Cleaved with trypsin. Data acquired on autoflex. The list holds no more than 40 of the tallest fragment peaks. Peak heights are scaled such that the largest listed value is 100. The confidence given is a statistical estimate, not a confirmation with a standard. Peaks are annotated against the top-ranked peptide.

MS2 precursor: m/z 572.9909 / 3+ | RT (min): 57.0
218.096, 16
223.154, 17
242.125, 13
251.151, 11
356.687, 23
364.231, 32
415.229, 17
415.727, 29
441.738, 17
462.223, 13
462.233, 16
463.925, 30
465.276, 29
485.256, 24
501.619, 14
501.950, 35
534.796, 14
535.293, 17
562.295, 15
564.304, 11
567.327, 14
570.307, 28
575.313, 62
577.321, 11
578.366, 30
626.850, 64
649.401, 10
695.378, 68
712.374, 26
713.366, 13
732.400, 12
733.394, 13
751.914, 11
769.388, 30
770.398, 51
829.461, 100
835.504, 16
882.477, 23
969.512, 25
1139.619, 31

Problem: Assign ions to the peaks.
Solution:
y4 462.233
y5 575.313
y6 712.374
y6++ 356.687
y7 769.388
y8 882.477
y8++ 441.738
y9 969.512
y9++ 485.256
y10++ 534.796
y11 1139.619
y11++ 570.307
y12++ 626.850
y13++ 695.378
y13+++ 463.925
y14++ 751.914
y14+++ 501.619
b4 465.276
b5 578.366
b6 649.401
b8 835.504
p-NH3+++ 567.327
internal LH-CO 223.154
internal LH 251.151
internal LLH 364.231
y10++ isotope 535.293

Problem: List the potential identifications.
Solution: TLLHLAVSLGHLESAR, firm